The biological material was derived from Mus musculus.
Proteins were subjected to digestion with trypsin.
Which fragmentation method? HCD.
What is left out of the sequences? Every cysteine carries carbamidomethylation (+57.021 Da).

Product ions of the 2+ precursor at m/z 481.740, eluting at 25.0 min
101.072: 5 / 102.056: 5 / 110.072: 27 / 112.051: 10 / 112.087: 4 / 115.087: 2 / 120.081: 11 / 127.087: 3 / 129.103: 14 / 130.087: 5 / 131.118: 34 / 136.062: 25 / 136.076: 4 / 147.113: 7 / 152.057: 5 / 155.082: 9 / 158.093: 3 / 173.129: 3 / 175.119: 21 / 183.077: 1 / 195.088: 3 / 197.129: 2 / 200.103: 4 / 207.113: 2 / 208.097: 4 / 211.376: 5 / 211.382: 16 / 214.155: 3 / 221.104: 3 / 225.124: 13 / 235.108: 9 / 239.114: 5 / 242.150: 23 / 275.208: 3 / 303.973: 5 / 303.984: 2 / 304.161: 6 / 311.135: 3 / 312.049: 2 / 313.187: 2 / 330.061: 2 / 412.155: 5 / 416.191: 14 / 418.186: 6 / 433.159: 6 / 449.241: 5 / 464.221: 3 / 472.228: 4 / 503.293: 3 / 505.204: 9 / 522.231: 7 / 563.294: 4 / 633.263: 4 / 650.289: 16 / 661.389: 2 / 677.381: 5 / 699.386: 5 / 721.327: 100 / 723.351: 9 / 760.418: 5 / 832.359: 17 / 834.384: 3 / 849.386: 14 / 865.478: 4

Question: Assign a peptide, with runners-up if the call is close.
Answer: LQAQW(diox)ER
Confidence in the match: 0.90
Other candidates: none found

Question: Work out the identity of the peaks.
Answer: y1 (175.12), y2 (304.16), y3 (522.23), y4 (650.29), y5 (721.33), y6 (849.39), b2 (242.15), b3 (313.19), y1-NH3 (158.09), y3-NH3 (505.20), y4-NH3 (633.26), y6-NH3 (832.36), y6-H2O++ (416.19), b2-NH3 (225.12), a2 (214.16), QA internal (200.10), imm(Q) (101.07), imm(E) (102.06), imm(R-NH3) (112.09)

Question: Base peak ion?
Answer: It is y5 at m/z 721.327: the last 5 residues (AQWER), charge 1+.

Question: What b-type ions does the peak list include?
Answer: b2 and b3.

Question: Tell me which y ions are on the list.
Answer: y1, y2, y3, y4, y5 and y6.